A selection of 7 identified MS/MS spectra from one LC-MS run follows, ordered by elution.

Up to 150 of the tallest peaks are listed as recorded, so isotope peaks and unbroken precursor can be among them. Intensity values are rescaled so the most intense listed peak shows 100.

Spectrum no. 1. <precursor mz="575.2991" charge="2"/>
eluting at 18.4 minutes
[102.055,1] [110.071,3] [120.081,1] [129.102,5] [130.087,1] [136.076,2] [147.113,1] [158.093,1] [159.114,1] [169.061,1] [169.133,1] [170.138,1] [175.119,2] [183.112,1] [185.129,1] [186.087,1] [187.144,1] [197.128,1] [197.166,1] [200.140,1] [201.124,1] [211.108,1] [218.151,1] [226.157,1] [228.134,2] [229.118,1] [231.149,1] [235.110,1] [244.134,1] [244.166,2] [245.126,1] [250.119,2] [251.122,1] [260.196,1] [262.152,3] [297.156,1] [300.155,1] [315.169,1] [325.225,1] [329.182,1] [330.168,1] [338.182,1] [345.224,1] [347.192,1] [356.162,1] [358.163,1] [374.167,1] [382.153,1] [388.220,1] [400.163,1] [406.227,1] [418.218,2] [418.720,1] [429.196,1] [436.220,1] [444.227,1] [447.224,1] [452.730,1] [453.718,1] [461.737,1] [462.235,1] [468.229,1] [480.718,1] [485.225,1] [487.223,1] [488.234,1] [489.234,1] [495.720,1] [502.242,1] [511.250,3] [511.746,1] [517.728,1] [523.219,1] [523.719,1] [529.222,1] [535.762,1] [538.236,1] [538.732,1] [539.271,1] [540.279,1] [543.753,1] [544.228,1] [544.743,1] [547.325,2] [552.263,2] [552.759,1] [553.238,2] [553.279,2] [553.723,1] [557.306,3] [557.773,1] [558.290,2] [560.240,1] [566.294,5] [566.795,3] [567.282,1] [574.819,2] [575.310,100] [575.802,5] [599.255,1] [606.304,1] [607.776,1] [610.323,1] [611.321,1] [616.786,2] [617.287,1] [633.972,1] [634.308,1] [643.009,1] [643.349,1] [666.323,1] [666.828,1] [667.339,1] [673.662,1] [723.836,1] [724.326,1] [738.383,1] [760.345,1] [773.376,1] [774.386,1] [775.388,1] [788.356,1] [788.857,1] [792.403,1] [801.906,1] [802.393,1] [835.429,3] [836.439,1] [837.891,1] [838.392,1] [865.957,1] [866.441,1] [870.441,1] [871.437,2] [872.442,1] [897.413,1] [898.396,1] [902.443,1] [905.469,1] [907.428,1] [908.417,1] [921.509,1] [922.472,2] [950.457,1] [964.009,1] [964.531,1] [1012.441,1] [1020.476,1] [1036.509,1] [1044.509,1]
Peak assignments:
- 120.081: immonium F
- 129.102: y1-H2O
- 130.087: y1-NH3
- 147.113: y1
- 200.140: a2
- 211.108: b2-NH3
- 228.134: b2
- 297.156: b3-H2O
- 315.169: b3
- 388.220: y4-H2O
- 406.227: y4
- 418.218: y8^2
- 418.720: y8^2 M+1
- 452.730: y9-H2O^2
- 461.737: y9^2
- 566.294: p-H2O^2
- 566.795: p-H2O^2 M+1
- 667.339: y6
- 738.383: y7
- 835.429: y8
- 836.439: y8 M+1
- 922.472: y9
- 1036.509: y10
Potential peptides:
  LNSPANFTASK (confidence 90%)
  LNSPANFTSAK (confidence 5%)
The peaks leave doubt about the order of one residue pair.

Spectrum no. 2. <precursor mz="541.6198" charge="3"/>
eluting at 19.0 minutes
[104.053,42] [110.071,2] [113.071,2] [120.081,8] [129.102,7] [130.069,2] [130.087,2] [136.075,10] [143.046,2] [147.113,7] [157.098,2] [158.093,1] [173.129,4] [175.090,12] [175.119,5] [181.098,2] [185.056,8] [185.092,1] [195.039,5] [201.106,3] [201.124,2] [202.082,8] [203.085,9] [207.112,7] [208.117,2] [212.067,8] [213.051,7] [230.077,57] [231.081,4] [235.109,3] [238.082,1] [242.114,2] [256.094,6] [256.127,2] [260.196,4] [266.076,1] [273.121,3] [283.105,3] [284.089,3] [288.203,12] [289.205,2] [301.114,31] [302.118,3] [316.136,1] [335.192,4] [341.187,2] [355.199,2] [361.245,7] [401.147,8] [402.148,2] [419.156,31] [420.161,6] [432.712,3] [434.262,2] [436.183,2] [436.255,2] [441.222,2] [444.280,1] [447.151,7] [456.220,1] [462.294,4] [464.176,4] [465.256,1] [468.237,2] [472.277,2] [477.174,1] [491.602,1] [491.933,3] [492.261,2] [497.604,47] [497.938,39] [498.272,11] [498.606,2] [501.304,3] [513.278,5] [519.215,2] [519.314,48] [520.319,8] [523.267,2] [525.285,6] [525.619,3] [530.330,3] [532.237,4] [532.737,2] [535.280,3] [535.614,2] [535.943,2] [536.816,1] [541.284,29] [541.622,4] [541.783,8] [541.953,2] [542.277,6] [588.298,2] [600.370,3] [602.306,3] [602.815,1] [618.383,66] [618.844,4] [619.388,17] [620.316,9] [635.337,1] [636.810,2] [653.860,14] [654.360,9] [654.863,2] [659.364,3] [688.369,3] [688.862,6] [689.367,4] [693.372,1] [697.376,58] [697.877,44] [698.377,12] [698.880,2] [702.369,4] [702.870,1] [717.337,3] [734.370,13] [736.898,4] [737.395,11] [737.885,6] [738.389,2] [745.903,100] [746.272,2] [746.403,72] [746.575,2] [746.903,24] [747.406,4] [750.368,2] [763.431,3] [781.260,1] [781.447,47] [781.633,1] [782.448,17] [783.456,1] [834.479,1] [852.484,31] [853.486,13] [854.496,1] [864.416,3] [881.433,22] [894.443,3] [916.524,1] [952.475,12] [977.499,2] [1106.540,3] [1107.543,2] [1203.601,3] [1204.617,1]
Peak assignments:
- 104.053: immonium M
- 136.075: immonium Y
- 158.093: y1-NH3
- 175.119: y1
- 201.106: a2
- 256.127: int PSA
- 288.203: y2
- 289.205: y2 M+1
- 316.136: b3
- 465.256: y11^3
- 497.604: y12^3
- 497.938: y12^3 M+1
- 498.272: y12^3 M+2
- 498.606: y12^3 M+3
- 530.330: y4
- 535.280: p-H2O^3
- 535.614: p-H2O^3 M+1
- 541.284: p^3
- 541.622: p^3 M+1
- 541.953: p^3 M+2
- 653.860: y10^2
- 654.360: y10^2 M+1
- 654.863: y10^2 M+2
- 688.369: y11-H2O^2
- 688.862: y11-NH3^2
- 689.367: y11-NH3^2 M+1
- 697.376: y11^2
- 697.877: y11^2 M+1
- 698.377: y11^2 M+2
- 698.880: y11^2 M+3
- 736.898: y12-H2O^2
- 737.395: y12-NH3^2
- 745.903: y12^2
- 746.403: y12^2 M+1
- 746.903: y12^2 M+2
- 747.406: y12^2 M+3
Potential peptides:
  MPSAYREKELELR as its M+1 isotope (confidence 99%)

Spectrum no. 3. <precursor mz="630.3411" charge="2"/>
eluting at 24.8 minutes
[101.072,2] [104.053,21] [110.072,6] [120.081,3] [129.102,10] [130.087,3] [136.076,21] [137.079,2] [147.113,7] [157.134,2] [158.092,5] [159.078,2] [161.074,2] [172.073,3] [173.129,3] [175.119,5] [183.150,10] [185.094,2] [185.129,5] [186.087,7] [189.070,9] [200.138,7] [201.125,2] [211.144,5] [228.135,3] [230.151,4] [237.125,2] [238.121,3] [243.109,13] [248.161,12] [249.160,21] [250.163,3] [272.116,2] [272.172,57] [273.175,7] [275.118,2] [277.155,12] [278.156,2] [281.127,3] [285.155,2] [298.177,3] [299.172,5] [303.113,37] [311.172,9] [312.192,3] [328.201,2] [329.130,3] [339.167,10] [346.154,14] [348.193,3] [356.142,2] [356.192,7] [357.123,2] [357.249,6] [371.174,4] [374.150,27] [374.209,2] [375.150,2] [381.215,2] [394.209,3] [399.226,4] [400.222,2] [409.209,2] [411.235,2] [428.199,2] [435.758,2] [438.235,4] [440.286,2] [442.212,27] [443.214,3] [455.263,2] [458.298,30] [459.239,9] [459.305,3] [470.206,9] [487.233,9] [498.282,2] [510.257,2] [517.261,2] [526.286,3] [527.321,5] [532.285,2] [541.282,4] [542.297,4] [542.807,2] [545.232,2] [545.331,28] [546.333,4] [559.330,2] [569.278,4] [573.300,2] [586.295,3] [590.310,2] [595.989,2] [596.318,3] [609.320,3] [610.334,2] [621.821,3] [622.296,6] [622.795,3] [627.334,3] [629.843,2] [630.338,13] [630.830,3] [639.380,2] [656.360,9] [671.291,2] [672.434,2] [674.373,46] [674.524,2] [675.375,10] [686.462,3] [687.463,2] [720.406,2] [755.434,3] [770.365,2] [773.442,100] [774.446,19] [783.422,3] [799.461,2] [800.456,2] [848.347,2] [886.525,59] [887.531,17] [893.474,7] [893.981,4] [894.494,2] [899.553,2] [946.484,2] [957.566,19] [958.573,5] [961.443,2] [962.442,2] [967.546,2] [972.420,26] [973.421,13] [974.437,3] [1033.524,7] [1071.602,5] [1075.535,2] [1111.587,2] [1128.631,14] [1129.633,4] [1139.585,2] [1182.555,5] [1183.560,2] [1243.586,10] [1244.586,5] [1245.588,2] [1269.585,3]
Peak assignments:
- 104.053: immonium M
- 129.102: y1-H2O
- 130.087: y1-NH3
- 147.113: y1
- 157.134: int AL-CO
- 158.092: int NA-CO
- 161.074: a2
- 172.073: int GN
- 183.150: int PI-CO
- 185.094: int SP
- 185.129: int AL
- 186.087: int NA
- 189.070: b2
- 211.144: int PI
- 230.151: y2-H2O
- 243.109: int GNA
- 248.161: y2
- 275.118: a3
- 298.177: int SPI
- 299.172: int NAL
- 303.113: b3
- 312.192: int PIT
- 346.154: a4
- 356.142: b4-H2O
- 356.192: int GNAL
- 357.123: b4-NH3
- 374.150: b4
- 375.150: b4 M+1
- 399.226: int SPIT
- 440.286: y4-H2O
- 458.298: y4
- 459.239: a5
- 459.305: y4 M+1
- 470.206: b5-NH3
- 487.233: b5
- 527.321: y5-H2O
- 545.331: y5
- 546.333: y5 M+1
- 569.278: b6-NH3
- 621.821: p-NH3^2
- 630.338: p^2
- 656.360: y6-H2O
- 674.373: y6
- 675.375: y6 M+1
- 755.434: y7-H2O
- 773.442: y7
- 774.446: y7 M+1
- 886.525: y8
- 887.531: y8 M+1
- 957.566: y9
- 958.573: y9 M+1
- 1071.602: y10
- 1128.631: y11
- 1129.633: y11 M+1
Potential peptides:
  MGNALVESPITK (confidence 99%)

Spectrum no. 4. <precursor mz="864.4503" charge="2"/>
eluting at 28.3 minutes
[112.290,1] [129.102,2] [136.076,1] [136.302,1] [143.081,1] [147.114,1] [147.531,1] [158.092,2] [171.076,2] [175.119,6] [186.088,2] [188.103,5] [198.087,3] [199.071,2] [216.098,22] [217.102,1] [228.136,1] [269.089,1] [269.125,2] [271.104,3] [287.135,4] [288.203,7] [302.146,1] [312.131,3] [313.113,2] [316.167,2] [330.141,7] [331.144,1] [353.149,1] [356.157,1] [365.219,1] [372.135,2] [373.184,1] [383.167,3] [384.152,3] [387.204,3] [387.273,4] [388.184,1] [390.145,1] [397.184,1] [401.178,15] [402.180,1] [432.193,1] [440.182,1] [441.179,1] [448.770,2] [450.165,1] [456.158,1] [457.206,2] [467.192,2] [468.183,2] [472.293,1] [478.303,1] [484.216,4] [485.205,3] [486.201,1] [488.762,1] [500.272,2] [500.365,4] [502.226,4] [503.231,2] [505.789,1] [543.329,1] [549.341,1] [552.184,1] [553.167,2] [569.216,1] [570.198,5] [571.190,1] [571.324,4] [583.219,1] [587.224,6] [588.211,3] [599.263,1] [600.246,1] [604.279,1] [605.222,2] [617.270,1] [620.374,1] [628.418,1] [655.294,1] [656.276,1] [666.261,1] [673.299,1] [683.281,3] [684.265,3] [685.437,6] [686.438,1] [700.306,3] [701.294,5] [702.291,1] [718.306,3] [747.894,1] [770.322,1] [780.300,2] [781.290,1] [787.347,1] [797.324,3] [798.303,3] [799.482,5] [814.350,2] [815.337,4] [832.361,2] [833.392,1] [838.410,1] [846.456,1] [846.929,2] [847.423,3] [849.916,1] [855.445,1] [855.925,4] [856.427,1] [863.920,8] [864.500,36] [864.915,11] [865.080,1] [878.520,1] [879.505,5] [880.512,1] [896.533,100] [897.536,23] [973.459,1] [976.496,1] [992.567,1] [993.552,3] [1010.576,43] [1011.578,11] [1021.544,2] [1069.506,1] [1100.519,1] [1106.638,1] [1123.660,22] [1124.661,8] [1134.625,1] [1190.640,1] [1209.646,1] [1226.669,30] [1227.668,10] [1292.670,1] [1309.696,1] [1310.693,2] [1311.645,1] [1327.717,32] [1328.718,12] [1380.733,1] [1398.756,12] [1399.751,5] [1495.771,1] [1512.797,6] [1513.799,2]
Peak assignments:
- 158.092: y1-NH3
- 175.119: y1
- 186.088: int NA
- 188.103: a2
- 198.087: b2-H2O
- 199.071: b2-NH3
- 216.098: b2
- 217.102: int CL
- 228.136: int LN
- 269.125: int PNG
- 287.135: int TNA
- 288.203: y2
- 302.146: a3
- 312.131: b3-H2O
- 313.113: b3-NH3
- 330.141: b3
- 331.144: int CLN
- 373.184: a4
- 383.167: b4-H2O
- 384.152: b4-NH3
- 387.273: y3
- 388.184: int TNAT
- 390.145: int NATC
- 397.184: int PNGQ
- 401.178: b4
- 402.180: b4 M+1
- 432.193: int TCLN
- 448.770: y8^2
- 484.216: b5-H2O
- 502.226: b5
- 503.231: b5 M+1
- 505.789: y9^2
- 587.224: b6-H2O
- 588.211: b6-NH3
- 628.418: y5
- 685.437: y6
- 686.438: y6 M+1
- 700.306: b7-H2O
- 701.294: b7-NH3
- 702.291: b7-NH3 M+1
- 747.894: y14-H2O^2
- 799.482: y7
- 814.350: b8-H2O
- 815.337: b8-NH3
- 832.361: b8
- 855.445: p-H2O^2
- 879.505: y8-NH3
- 880.512: y8-NH3 M+1
- 896.533: y8
- 897.536: y8 M+1
- 993.552: y9-NH3
- 1010.576: y9
- 1011.578: y9 M+1
- 1106.638: y10-NH3
- 1123.660: y10
- 1124.661: y10 M+1
- 1209.646: y11-NH3
- 1226.669: y11
- 1227.668: y11 M+1
- 1309.696: y12-H2O
- 1310.693: y12-NH3
- 1327.717: y12
- 1328.718: y12 M+1
- 1380.733: y13-H2O
- 1398.756: y13
- 1399.751: y13 M+1
- 1495.771: y14-NH3
- 1512.797: y14
- 1513.799: y14 M+1
Potential peptides:
  NTNATCLNPNGQLVLR (confidence 90%)

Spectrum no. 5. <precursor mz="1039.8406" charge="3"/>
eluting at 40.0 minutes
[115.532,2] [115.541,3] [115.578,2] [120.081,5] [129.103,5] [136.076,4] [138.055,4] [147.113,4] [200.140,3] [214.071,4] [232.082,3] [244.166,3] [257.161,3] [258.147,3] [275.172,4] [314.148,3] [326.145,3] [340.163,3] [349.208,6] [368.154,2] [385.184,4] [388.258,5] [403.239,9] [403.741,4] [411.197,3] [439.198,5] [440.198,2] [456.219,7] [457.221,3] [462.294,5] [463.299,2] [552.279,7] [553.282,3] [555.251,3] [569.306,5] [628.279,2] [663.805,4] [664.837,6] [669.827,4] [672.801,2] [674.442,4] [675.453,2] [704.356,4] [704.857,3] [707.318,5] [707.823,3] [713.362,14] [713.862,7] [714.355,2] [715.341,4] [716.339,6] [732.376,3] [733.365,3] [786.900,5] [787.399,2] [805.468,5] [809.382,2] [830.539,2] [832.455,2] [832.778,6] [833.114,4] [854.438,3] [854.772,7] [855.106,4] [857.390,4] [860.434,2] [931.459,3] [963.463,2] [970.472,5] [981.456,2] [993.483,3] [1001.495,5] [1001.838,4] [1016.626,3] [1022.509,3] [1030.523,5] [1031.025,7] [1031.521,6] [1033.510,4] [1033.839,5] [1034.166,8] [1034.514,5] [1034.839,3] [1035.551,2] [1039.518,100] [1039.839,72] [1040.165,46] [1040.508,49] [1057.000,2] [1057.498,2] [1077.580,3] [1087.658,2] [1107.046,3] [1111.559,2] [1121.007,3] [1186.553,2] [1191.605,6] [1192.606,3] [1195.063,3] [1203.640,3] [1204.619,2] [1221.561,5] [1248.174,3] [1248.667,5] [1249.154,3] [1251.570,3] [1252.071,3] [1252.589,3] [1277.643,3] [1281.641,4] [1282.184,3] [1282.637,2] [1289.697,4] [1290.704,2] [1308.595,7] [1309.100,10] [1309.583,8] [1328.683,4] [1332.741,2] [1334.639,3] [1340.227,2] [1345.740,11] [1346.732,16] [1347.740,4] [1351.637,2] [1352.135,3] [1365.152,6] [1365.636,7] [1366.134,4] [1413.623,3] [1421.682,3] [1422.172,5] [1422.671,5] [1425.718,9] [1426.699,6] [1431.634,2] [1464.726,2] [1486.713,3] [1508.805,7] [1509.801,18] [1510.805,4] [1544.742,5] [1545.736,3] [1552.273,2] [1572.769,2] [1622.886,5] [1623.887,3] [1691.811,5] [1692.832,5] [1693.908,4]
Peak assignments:
- 120.081: immonium F
- 129.103: y1-H2O
- 136.076: immonium Y
- 147.113: y1
- 257.161: y2-H2O
- 258.147: y2-NH3
- 275.172: y2
- 388.258: y3
- 628.279: b11-H2O^2
- 663.805: b12-H2O^2
- 664.837: y11^2
- 672.801: b12^2
- 704.356: y12-H2O^2
- 704.857: y12-H2O^2 M+1
- 707.318: b13-H2O^2
- 707.823: b13-H2O^2 M+1
- 713.362: y12^2
- 713.862: y12^2 M+1
- 716.339: b13^2
- 786.900: y13^2
- 787.399: y13^2 M+1
- 857.390: b7
- 963.463: b17^2
- 970.472: b8
- 1030.523: y18^2
- 1031.025: y18^2 M+1
- 1031.521: y18^2 M+2
- 1033.510: p-H2O^3
- 1033.839: p-H2O^3 M+1
- 1034.166: p-H2O^3 M+2
- 1039.518: p^3
- 1121.007: b20^2
- 1186.553: b10
- 1191.605: y10
- 1192.606: y10 M+1
- 1251.570: b22^2
- 1252.071: b22^2 M+1
- 1308.595: b23^2
- 1309.100: b23^2 M+1
- 1328.683: y11
- 1365.152: b24^2
- 1413.623: b13-H2O
- 1421.682: b25^2
- 1422.172: b25^2 M+1
- 1422.671: b25^2 M+2
- 1425.718: y12
- 1431.634: b13
- 1544.742: b14
- 1545.736: b14 M+1
- 1572.769: y13
- 1691.811: b15
Potential peptides:
  DRTAYSYLSESASIFPHGEEFNNILQK as its M+1 isotope (confidence 99%)

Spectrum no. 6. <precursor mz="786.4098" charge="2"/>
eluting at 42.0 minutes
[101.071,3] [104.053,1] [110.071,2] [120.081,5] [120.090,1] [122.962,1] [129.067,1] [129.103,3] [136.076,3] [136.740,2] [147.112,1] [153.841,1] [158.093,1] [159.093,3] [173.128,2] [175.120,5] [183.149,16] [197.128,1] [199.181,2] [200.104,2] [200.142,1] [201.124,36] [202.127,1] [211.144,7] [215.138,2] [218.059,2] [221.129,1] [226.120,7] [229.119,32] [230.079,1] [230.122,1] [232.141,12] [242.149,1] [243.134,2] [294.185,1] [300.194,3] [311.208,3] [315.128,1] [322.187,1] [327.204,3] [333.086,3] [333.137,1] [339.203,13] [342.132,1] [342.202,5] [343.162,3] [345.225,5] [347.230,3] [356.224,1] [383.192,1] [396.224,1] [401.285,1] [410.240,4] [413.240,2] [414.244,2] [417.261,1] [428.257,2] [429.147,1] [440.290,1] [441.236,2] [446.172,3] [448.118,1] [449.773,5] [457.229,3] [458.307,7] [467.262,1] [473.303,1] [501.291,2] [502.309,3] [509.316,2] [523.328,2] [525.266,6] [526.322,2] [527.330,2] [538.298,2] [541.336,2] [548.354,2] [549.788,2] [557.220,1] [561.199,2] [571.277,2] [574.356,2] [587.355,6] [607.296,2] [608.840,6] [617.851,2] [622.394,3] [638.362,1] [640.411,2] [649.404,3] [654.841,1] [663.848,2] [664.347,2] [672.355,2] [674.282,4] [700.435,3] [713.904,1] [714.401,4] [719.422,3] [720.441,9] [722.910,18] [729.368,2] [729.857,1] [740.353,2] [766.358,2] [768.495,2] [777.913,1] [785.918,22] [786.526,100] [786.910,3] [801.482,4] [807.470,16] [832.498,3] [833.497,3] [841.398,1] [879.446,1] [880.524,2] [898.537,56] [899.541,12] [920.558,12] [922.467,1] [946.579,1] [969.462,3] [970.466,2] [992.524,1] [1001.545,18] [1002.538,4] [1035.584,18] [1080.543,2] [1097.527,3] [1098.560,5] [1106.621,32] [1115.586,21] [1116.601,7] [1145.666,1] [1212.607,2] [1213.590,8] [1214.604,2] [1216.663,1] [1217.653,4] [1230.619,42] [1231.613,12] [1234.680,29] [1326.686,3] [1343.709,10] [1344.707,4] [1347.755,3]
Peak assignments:
- 158.093: y1-NH3
- 175.120: y1
- 197.128: int TL-H2O
- 201.124: a2
- 202.127: a2 M+1
- 215.138: int TL
- 218.059: int NC
- 229.119: b2
- 230.079: int DN
- 230.122: b2 M+1
- 232.141: y2
- 243.134: int LE
- 333.086: int DNC
- 342.202: b3
- 343.162: int IDN
- 345.225: y3
- 413.240: int ELIG
- 441.236: int PTLE
- 446.172: int IDNC
- 449.773: y8^2
- 457.229: b4
- 458.307: y4
- 549.788: y10-NH3^2
- 571.277: b5
- 587.355: y5
- 607.296: y11-NH3^2
- 663.848: y12-NH3^2
- 664.347: y12-NH3^2 M+1
- 672.355: y12^2
- 674.282: b6
- 700.435: y6
- 801.482: y7
- 880.524: y8-H2O
- 898.537: y8
- 899.541: y8 M+1
- 1001.545: y9
- 1098.560: y10-NH3
- 1115.586: y10
- 1212.607: y11-H2O
- 1213.590: y11-NH3
- 1230.619: y11
- 1231.613: y11 M+1
- 1326.686: y12-NH3
- 1343.709: y12
- 1344.707: y12 M+1
Potential peptides:
  DIIDNCPTLELIGR (confidence 90%)

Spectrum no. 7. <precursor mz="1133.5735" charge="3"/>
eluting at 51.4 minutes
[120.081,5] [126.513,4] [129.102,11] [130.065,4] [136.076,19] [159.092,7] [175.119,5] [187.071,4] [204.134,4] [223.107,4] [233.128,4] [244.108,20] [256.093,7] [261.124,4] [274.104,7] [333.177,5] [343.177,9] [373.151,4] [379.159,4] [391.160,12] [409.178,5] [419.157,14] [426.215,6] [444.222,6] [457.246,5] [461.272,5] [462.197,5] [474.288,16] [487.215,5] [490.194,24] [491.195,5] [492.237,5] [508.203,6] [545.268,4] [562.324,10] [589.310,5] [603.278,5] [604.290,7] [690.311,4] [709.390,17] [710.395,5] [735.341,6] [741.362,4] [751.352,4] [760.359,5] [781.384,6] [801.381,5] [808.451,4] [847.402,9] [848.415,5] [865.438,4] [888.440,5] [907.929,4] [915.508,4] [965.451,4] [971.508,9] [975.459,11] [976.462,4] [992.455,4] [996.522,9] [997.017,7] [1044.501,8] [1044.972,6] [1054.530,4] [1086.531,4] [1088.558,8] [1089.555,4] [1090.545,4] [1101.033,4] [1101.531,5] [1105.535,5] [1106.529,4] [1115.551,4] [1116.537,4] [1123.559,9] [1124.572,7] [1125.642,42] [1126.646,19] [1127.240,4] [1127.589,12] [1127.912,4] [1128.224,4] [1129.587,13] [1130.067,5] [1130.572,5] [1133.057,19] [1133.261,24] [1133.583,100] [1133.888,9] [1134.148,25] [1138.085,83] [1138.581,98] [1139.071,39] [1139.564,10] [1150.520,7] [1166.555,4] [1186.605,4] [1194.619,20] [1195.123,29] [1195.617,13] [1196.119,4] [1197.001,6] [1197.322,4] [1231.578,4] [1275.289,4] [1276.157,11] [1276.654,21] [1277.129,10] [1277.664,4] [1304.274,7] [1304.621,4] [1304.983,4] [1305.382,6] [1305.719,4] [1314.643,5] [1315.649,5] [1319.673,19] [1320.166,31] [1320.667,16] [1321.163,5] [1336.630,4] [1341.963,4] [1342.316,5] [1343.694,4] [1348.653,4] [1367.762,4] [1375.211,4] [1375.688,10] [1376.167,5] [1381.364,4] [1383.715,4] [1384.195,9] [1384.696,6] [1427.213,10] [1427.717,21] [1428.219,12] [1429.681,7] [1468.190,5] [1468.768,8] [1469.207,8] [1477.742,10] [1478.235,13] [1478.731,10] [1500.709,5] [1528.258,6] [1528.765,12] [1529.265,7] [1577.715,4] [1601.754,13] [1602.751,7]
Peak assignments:
- 120.081: immonium F
- 136.076: immonium Y
- 159.092: immonium W
- 175.119: y1
- 187.071: int AD
- 244.108: b2
- 343.177: b3
- 379.159: int QSY
- 426.215: b4-H2O
- 444.222: b4
- 474.288: y3
- 545.268: b5
- 589.310: y4
- 760.359: b7
- 847.402: b8
- 915.508: y7
- 992.455: b9-H2O
- 996.522: y16^2
- 997.017: y16^2 M+1
- 1105.535: b10-H2O
- 1106.529: b10-H2O M+1
- 1123.559: b10
- 1124.572: b10 M+1
- 1125.642: y9
- 1126.646: y9 M+1
- 1127.240: p-H2O^3
- 1138.085: y19^2
- 1138.581: y19^2 M+1
- 1194.619: y20^2
- 1195.123: y20^2 M+1
- 1195.617: y20^2 M+2
- 1196.119: y20^2 M+3
- 1276.157: y21^2
- 1276.654: y21^2 M+1
- 1319.673: y22^2
- 1320.166: y22^2 M+1
- 1320.667: y22^2 M+2
- 1321.163: y22^2 M+3
- 1383.715: y23^2
- 1427.213: y24^2
- 1427.717: y24^2 M+1
- 1428.219: y24^2 M+2
- 1469.207: y25-NH3^2
- 1477.742: y25^2
- 1478.235: y25^2 M+1
- 1478.731: y25^2 M+2
- 1528.258: y26^2
- 1528.765: y26^2 M+1
- 1529.265: y26^2 M+2
Potential peptides:
  WGVTTSQSYLPADNSEFFNKPINLVDWLR as its M+1 isotope (confidence 99%)

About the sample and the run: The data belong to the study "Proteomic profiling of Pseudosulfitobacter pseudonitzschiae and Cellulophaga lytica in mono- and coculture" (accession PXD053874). Species listed for the study: Cellulophaga lytica and Pseudosulfitobacter pseudonitzschiae. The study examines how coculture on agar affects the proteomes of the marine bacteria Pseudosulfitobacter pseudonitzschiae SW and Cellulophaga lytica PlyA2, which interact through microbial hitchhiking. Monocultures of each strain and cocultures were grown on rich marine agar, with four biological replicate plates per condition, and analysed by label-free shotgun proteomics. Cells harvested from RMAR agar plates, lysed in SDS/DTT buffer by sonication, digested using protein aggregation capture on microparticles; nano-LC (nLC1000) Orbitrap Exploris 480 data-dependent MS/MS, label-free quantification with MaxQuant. Sample details: material: cells from agar colonies; medium: RMAR agar (1.2% agar). Digestion: trypsin. Spectra were recorded on Orbitrap Exploris 480 using HCD fragmentation.